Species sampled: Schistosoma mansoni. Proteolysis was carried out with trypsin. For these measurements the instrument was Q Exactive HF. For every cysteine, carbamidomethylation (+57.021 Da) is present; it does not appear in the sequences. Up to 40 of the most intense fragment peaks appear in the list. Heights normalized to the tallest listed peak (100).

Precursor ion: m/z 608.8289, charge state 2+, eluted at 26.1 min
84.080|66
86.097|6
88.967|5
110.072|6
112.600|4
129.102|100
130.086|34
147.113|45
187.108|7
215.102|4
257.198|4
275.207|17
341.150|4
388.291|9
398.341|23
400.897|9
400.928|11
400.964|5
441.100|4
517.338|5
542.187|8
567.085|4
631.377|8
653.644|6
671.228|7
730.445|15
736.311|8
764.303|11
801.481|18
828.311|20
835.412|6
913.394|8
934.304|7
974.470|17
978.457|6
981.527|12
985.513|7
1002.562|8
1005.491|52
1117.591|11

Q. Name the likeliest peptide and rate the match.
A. VDSNAVNELKK
P(correct): 0.99

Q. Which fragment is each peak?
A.
mz,ion
129.102,y1-H2O+
84.080,K-NH3 immonium
147.113,y1+
130.086,y1-NH3+
801.481,y7+
275.207,y2+
730.445,y6+
1117.591,y10+
388.291,y3+
631.377,y5+
1002.562,y9+
187.108,a2+
86.097,L/I immonium
517.338,y4+
257.198,y2-H2O+
215.102,b2+

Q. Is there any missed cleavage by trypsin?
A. 1, namely after K10.

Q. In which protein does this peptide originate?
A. Inactive uridine phosphorylase B (UPPB, G4VGH9), residues 165 to 175 (other genes whose proteins hold it: 1).

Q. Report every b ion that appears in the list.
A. b2.